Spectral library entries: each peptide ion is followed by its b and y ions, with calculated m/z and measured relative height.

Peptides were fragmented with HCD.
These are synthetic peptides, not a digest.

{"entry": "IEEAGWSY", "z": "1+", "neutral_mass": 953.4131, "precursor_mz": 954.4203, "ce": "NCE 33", "peak_mz": [182.08, 243.13, 269.11, 372.18, 443.21, 500.24, 583.25, 686.31, 773.35], "relInt": [90, 999, 460, 689, 180, 170, 40, 220, 150], "ann": ["y1", "b2", "y2", "b3", "b4", "b5", "y5", "b6", "b7"]}

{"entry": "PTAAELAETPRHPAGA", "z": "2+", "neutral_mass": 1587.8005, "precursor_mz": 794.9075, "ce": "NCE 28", "peak_mz": [199.11, 218.11, 270.14, 315.17, 341.18, 470.22, 560.30, 583.31, 608.33, 624.82, 637.83, 654.35, 660.34, 686.35, 695.86, 705.38, 721.87, 746.38, 750.38, 783.39, 806.43, 884.44, 935.47, 1006.51, 1119.59, 1137.59, 1248.63, 1274.65, 1319.67, 1390.71], "relInt": [150, 10, 270, 509, 330, 549, 40, 390, 50, 30, 110, 230, 110, 60, 270, 829, 320, 170, 130, 220, 589, 170, 689, 999, 539, 90, 310, 350, 180, 120], "ann": ["b2", "y3", "b3", "y4", "b4", "b5", "y11²⁺", "b6", "y6", "y12²⁺", "b12²⁺", "b7", "y13²⁺", "b13²⁺", "y14²⁺", "y7", "b14²⁺", "y15²⁺", "b15²⁺", "b8", "y8", "b9", "y9", "y10", "y11", "b11", "y12", "b12", "y13", "y14"]}

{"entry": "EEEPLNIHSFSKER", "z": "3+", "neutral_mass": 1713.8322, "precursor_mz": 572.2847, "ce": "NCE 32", "peak_mz": [175.12, 259.09, 304.16, 377.20, 388.14, 432.26, 445.73, 502.27, 519.29, 559.29, 615.83, 664.36, 666.36, 728.88, 753.39, 793.40, 890.45, 1003.53, 1117.57], "relInt": [70, 120, 20, 40, 10, 20, 230, 110, 80, 430, 300, 999, 90, 70, 270, 10, 250, 50, 50], "ann": ["y1", "b2", "y2", "y6²⁺", "b3", "y3", "y7²⁺", "y8²⁺", "y4", "y9²⁺", "y10²⁺", "y11²⁺", "y5", "y12²⁺", "y6", "y13²⁺", "y7", "y8", "y9"]}

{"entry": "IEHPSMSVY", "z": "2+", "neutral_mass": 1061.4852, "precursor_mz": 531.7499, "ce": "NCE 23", "peak_mz": [182.08, 281.15, 368.18, 380.19, 391.68, 441.21, 683.31, 695.32, 782.35, 881.42], "relInt": [999, 90, 20, 60, 50, 100, 20, 60, 300, 829], "ann": ["y1", "y2", "y3", "b3", "b7²⁺", "b8²⁺", "y6", "b6", "b7", "b8"]}

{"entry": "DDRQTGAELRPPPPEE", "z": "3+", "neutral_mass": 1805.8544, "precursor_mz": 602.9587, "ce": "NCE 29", "peak_mz": [148.06, 308.64, 337.15, 372.67, 374.16, 471.21, 568.26, 571.78, 596.30, 616.27, 620.31, 665.31, 668.83, 673.29, 717.36, 744.33, 821.42, 830.41, 873.37, 934.50], "relInt": [350, 10, 20, 20, 70, 70, 20, 999, 10, 10, 180, 80, 90, 20, 150, 30, 30, 539, 50, 20], "ann": ["y1", "b5²⁺", "b6²⁺", "b7²⁺", "y3", "y4", "y5", "b10²⁺", "y11²⁺", "b5", "b11²⁺", "y6", "b12²⁺", "b6", "b13²⁺", "b7", "y7", "b15²⁺", "b8", "y8"]}

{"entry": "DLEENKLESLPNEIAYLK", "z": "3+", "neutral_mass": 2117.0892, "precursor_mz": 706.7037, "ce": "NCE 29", "peak_mz": [147.11, 229.12, 260.20, 358.16, 423.26, 474.26, 486.24, 487.20, 494.30, 529.75, 530.81, 601.25, 607.38, 729.34, 736.42, 759.43, 816.45, 842.43, 850.47, 880.98, 945.50, 947.52, 971.47, 1058.50, 1060.60, 1147.64, 1171.58, 1276.68], "relInt": [140, 220, 60, 80, 80, 939, 30, 30, 130, 40, 40, 20, 80, 40, 110, 20, 50, 100, 150, 60, 170, 999, 80, 220, 30, 60, 80, 40], "ann": ["y1", "b2", "y2", "b3", "y3", "y8²⁺", "b8²⁺", "b4", "y4", "b9²⁺", "y9²⁺", "b5", "y5", "b6", "y6", "y13²⁺", "y14²⁺", "b7", "y7", "y15²⁺", "y16²⁺", "y8", "b8", "b9", "y9", "y10", "b10", "y11"]}

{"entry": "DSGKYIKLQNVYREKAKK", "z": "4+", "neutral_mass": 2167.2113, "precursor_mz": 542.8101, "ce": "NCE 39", "peak_mz": [147.11, 203.07, 275.21, 346.24, 388.18, 453.26, 461.78, 502.30, 511.31, 551.25, 568.33, 594.35, 623.84, 632.36, 656.06, 664.33, 688.90, 752.95, 792.43, 809.49, 891.03, 905.51, 922.55, 1135.66, 1246.68], "relInt": [999, 260, 380, 110, 210, 100, 100, 90, 120, 629, 340, 240, 440, 539, 130, 320, 769, 659, 100, 250, 210, 90, 140, 140, 90], "ann": ["y1", "b2", "y2", "y3", "b4", "b8²⁺", "y7²⁺", "y12³⁺", "y8²⁺", "b5", "y9²⁺", "y14³⁺", "b11²⁺", "y10²⁺", "y16³⁺", "b6", "y11²⁺", "y12²⁺", "b7", "y13²⁺", "y14²⁺", "b8", "y7", "y9", "b11"]}